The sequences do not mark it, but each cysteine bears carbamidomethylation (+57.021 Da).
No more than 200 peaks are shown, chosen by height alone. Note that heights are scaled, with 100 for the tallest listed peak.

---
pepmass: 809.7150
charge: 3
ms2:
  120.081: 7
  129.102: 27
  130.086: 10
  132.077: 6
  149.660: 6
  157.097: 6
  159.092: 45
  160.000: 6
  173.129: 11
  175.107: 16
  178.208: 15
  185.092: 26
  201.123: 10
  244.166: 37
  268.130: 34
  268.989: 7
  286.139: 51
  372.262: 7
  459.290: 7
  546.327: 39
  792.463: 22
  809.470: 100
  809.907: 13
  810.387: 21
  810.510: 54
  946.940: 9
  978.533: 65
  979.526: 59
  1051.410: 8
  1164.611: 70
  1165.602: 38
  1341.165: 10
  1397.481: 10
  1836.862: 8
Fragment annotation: 244.166 [y2 +PK], 372.262 [y3 +K], 459.290 [y4 +S], 546.327 [y5 +S], 792.463 [y7 +FV], 978.533 [y9 +GE], 1164.611 [y10 +W], 129.102 [y1-H2O], 130.086 [y1-NH3], 946.940 [y17-H2O++], 185.092 [b2-H2O], 286.139 [b3-H2O], 175.107 [a2], 173.129 [internal-TV-CO], 201.123 [internal-TV], 120.081 [imm. F], 159.092 [imm. W]
Sequence: TTTVNQSSDDDVWGEFVSSKPK, probable, 90%
Modifications: none | Calculated mass: 2426.1238 Da | Matched intensity: 53% | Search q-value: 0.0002 | Protein: Uncharacterized protein LOC113504835 isoform X1 (LOC113504835, A0A7E5WR35) | Observed mass: 2426.123 Da | Order not fixed by the main ion series: T1-V12, G14-E15, F16-V17, P21-K22

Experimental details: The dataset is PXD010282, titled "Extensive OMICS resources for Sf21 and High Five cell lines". The study covers Spodoptera frugiperda and Trichoplusia ni. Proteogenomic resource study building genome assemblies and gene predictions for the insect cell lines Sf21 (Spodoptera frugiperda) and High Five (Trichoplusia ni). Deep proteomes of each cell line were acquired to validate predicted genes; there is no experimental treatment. Sample conditions: strain: High Five; material: cells; extract: tryptic peptides, high pH reversed-phase prefractionated; method: MaxQuant Andromeda peak list, HCD FTMS. The peptides come from proteins digested with trypsin. Note that fragments of known charge are reported as if singly charged.